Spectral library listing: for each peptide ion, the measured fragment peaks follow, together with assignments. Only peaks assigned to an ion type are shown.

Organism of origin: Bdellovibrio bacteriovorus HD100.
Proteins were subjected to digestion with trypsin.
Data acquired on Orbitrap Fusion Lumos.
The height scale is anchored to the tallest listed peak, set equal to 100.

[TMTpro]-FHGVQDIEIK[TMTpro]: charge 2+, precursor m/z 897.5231
305.214=21.3 <tag ion>
424.286=24.6 <a1>
451.320=100.0 <y1>
452.283=68.2 <b1>
561.348=14.1 <a2>
564.403=33.7 <y2>
589.340=48.8 <b2>
646.365=26.4 <b3>
671.888=15.5 <y9^2>
693.443=31.0 <y3>
745.436=38.6 <b4>
806.530=32.0 <y4>
873.498=13.8 <b5>
889.023=17.0 <precursor-NH3^2>
921.561=21.0 <y5>
988.511=57.0 <b6>
1205.719=18.1 <y8>
1230.635=19.0 <b8>
1342.758=14.5 <y9>
1343.750=35.1 <b9>
Certainty: confident, 99%

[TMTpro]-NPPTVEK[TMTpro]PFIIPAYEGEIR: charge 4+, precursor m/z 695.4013
217.133=12.7 <internal PF-CO>
245.128=24.3 <internal PF>
288.203=7.7 <y2>
296.160=2.4 <internal PPT>
305.214=18.9 <tag ion>
332.161=3.3 <internal PAY>
358.212=14.3 <internal PFI>
419.257=63.2 <b1>
467.734=15.3 <y8^2>
474.268=10.7 <y4>
516.309=5.0 <b2>
524.274=4.6 <y9^2>
562.352=13.9 <internal EK[TMTpro]>
603.307=7.1 <y5>
677.433=5.0 <internal K[TMTpro]PF>
678.913=4.3 <b7-H2O^2>
687.915=87.5 <b7^2>
714.411=12.7 <b4>
762.470=3.7 <internal TVEK[TMTpro]>
766.371=14.5 <y6>
809.975=18.4 <b9^2>
813.477=5.7 <b5>
837.408=16.5 <y7>
866.514=12.0 <b10^2>
917.444=3.3 <y8-NH3>
923.064=4.0 <b11^2>
934.462=100.0 <y8>
942.525=3.9 <b6>
956.577=6.7 <internal PPTVEK[TMTpro]>
1047.542=10.3 <y9>
1160.627=5.4 <y10>
1404.752=17.0 <y12>
Certainty: probable, 90%

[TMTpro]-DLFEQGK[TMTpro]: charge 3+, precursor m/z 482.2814
120.081=57.7 <imm F>
226.163=12.3 <y1^2>
254.674=7.3 <y2^2>
305.214=15.8 <tag ion>
420.241=71.7 <b1>
451.320=59.8 <y1>
505.330=13.1 <a2>
508.341=72.8 <y2>
533.325=100.0 <b2>
619.372=15.8 <y3-NH3>
636.400=12.2 <y3>
652.399=20.1 <a3>
680.394=49.0 <b3>
747.433=5.0 <y4-H2O>
765.437=3.2 <y4>
781.438=5.3 <a4>
809.437=15.9 <b4>
Certainty: confident, 98%